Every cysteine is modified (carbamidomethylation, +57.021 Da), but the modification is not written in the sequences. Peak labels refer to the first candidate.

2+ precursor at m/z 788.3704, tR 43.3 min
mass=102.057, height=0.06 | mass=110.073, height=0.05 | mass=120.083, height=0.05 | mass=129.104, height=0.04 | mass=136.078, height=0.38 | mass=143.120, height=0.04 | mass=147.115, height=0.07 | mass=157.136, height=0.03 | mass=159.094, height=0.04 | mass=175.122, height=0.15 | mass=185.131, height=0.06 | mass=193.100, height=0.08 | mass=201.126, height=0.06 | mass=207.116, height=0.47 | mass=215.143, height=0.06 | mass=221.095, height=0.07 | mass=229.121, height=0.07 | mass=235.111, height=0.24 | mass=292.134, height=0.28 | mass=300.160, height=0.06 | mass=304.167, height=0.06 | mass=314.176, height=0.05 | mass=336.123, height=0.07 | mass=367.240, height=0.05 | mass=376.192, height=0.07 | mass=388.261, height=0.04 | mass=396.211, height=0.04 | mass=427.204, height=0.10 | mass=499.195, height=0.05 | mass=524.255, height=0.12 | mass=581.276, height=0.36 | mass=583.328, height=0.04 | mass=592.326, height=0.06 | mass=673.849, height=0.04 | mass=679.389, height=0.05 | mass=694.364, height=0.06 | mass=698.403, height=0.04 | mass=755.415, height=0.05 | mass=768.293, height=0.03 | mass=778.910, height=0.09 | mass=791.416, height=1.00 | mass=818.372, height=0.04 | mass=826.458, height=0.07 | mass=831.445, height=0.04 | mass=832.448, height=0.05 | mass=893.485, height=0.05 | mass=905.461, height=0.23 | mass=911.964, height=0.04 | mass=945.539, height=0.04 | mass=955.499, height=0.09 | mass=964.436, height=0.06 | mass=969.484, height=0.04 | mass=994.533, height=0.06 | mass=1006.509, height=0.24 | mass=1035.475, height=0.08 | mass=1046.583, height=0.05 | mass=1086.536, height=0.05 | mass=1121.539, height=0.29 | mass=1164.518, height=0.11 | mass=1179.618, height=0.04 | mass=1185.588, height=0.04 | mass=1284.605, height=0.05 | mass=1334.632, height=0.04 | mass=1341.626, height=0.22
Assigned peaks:
imm E 102.057
imm Y 136.078
y(1) 175.122
internal YG-CO 193.100
a(2) 207.116
internal YG 221.095
b(2) 235.111
b(3) 292.134
y(2) 304.167
internal GYD 336.123
y(7)^2 396.211
y(4) 524.255
y(5) 581.276
y(6) 694.364
b(7)-NH3 768.293
y(7) 791.416
y(8) 905.461
y(9) 1006.509
y(10) 1121.539
y(11) 1284.605
y(12) 1341.626
Assignment: AYGYDTNPIGGYER
How sure: 99%
Mods: none | Formula: C70H98N18O24 | Matched intensity: 66% | Bond coverage: 11 of 13 | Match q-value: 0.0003 | Organism: Brochothrix thermosphacta | Measured neutral mass: 1574.726 Da | Stretches of unproven order: A1-Y2, G11-Y12

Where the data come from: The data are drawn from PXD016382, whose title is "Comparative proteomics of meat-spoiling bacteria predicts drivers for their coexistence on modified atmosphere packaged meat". Conditions of this sample: material: bacterial cells; medium: meat simulation medium; time: exponential growth phase. Enzyme used for proteolysis: trypsin. Mass spectrometer Q Exactive HF-X, fragmentation HCD.